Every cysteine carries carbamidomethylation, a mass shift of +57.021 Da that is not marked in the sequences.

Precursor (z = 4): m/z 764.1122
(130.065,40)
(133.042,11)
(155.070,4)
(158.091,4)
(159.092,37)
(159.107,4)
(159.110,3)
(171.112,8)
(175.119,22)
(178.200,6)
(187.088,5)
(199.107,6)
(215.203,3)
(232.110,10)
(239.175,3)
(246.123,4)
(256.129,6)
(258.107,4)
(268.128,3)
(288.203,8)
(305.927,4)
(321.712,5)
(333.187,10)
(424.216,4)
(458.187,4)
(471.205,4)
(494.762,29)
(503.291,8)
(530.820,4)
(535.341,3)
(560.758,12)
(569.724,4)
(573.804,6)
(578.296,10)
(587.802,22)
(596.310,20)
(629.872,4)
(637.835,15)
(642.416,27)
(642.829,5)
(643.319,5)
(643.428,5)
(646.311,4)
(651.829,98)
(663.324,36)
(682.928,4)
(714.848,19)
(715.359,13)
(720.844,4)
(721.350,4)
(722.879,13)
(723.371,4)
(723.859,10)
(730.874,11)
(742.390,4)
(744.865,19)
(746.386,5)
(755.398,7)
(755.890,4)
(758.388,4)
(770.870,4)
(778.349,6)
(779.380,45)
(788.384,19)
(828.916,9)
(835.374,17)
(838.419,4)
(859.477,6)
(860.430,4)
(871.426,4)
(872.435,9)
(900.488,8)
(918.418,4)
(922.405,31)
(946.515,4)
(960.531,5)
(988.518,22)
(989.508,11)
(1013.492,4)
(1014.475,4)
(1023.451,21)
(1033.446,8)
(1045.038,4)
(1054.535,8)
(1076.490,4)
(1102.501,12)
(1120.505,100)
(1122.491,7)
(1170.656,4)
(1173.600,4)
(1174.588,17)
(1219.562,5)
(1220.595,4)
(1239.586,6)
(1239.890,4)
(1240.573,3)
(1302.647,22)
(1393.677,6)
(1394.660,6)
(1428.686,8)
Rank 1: [Dimethyl]-VK[Dimethyl]K[Dimethyl]SDCGEWQWSVCVPTSGDCGLGTR - very likely
Modified residues: dimethylation on the N-terminus, dimethylation on K2 and dimethylation on K3
Formula: C130H205N37O42S3
Calculated monoisotopic mass: 3052.4205 Da
Cleavages seen: 17 of 25
Precursor neutral mass: 3052.420 Da
Fragment ions: 175.119 = y1 +R, 333.187 = y3 +GT, 503.291 = y5 +GL, 663.324 = y6 +C, 778.349 = y7 +D, 835.374 = y8 +G, 922.405 = y9 +S, 1023.451 = y10 +T, 1120.505 = y11 +P, 560.758 = y11²⁺, 1219.562 = y12 +V, 1033.446 = y18²⁺, 642.416 = b5, 321.712 = b5²⁺, 859.477 = b7 +CG, 988.518 = b8 +E, 494.762 = b8²⁺, 1174.588 = b9 +W, 587.802 = b9²⁺, 1302.647 = b10 +Q, 651.829 = b10²⁺, 744.865 = b11²⁺ +W, 788.384 = b12²⁺ +S, 158.091 = y1-NH3, 1102.501 = y11-H2O, 642.829 = b10-H2O²⁺, 643.319 = b10-NH3²⁺, 779.380 = b12-H2O²⁺, 828.916 = b13-H2O²⁺, 171.112 = int. GL, 199.107 = int. PT, 458.187 = int. PTSGD, 133.042 = imm C(cam), 159.092 = imm W

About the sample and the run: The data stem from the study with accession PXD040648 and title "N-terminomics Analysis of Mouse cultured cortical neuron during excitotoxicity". This one is from Mus musculus. The sample: strain: C57BL/6; material: primary cortical neurons (embryonic, 7 days in vitro); medium: neurobasal medium with B27; extract: N-terminal peptide enrichment (TAILS); fraction: fraction 1. Digested with trypsin. Setup: LTQ Orbitrap, HCD.